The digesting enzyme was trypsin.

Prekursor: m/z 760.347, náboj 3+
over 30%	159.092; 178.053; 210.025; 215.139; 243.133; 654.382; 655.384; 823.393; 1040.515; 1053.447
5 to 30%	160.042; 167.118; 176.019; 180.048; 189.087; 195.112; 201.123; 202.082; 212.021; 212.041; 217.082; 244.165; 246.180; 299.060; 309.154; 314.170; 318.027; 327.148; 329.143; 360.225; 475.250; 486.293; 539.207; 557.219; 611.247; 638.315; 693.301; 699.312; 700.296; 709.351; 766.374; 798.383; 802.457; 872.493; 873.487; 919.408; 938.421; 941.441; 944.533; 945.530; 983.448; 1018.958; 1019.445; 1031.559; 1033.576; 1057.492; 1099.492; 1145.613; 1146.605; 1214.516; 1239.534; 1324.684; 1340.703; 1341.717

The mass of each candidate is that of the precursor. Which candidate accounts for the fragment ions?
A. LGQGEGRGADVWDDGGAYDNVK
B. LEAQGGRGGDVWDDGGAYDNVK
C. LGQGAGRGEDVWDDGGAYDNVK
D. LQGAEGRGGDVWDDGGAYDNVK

B, namely LEAQGGRGGDVWDDGGAYDNVK. Matched b and y ion counts: 12 for A, 17 for B, 12 for C and 13 for D.

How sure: 99%
Matched peaks: 159.092: W immonium, 215.139: a2, 243.133: b2, 246.180: y2, 314.170: b3, 329.143: internal EAQ, 360.225: y3, 475.250: y4, 638.315: y5, 709.351: y6, 766.374: y7, 823.393: y8, 919.408: y18²⁺, 938.421: y9, 941.441: b10, 983.448: y19²⁺, 1018.958: y20²⁺, 1040.515: b11, 1053.447: y10, 1239.534: y11